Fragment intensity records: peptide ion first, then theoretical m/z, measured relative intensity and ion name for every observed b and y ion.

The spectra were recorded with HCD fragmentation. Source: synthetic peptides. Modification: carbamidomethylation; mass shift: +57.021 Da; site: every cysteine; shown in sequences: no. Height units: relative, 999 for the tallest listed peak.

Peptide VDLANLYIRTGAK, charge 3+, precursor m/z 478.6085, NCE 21
147.113 7 y1
215.103 233 b2
323.206 4 y6++
328.187 40 b3
376.219 3 y4
399.224 11 b4
404.737 23 y7++
461.279 28 y8++
513.267 2 b5
518.301 167 y9++
532.320 6 y5
553.819 371 y10++
608.838 7 b11++
610.362 999 y11++
645.404 13 y6
667.875 862 y12++
808.468 19 y7
921.552 5 y8
1035.595 4 y9

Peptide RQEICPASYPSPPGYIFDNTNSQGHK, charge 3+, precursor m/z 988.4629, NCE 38
147.113 97 y1
284.172 325 y2
341.193 307 y3
344.166 209 b5++
414.210 295 b3
428.211 96 b7++
469.252 103 y4
471.727 85 b8++
527.294 292 b4
556.284 288 y5
670.327 210 y6
687.324 999 b5
771.374 221 y7
789.371 143 y14++
837.897 440 y15++
855.414 288 b7
885.417 472 y8
942.446 614 b8
1000.444 308 y9
1105.510 759 b9
1147.513 531 y10
1147.531 531 b20++
1260.597 230 y11
1289.594 586 b11
1423.660 87 y12
1480.682 144 y13
1577.734 214 y14

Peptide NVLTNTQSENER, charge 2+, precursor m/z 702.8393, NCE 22
175.119 46 y1
214.119 878 b2
304.162 44 y2
327.203 574 b3
418.204 101 y3
428.250 254 b4
489.218 25 y8++
539.742 63 y9++
542.293 45 b5
547.247 87 y4
596.284 790 y10++
634.279 333 y5
643.341 101 b6
645.818 62 y11++
762.338 228 y6
771.400 55 b7
858.432 21 b8
863.385 264 y7
977.428 496 y8
987.474 16 b9
1078.476 999 y9
1101.517 16 b10
1191.560 792 y10
1230.560 22 b11

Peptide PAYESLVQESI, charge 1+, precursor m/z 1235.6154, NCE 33
169.097 403 b2
219.134 56 y2
332.160 493 b3
461.203 999 b4
548.235 749 b5
661.319 481 b6
760.388 229 b7
888.446 89 b8
1017.489 65 b9

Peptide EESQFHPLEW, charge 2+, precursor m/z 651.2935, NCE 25
205.097 999 y1
259.092 270 b2
334.140 144 y2
346.124 26 b3
428.185 19 b7++
447.224 12 y3
474.183 27 b4
478.735 33 y7++
522.251 76 y8++
544.277 343 y4
549.249 40 b9++
586.772 18 y9++
621.251 33 b5
681.336 151 y5
758.310 173 b6
828.404 291 y6
855.363 16 b7
956.462 92 y7
968.447 156 b8
1043.495 567 y8
1097.490 412 b9
1172.537 29 y9

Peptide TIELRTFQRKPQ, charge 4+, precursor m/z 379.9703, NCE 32
147.076 406 y1
215.139 275 b2
244.129 395 y2
372.224 68 y3
391.900 185 y9+++
434.914 346 y10+++
452.754 77 y7++
472.609 191 y11+++
530.804 280 y8++
587.346 564 y9++
651.867 999 y10++
904.500 60 y7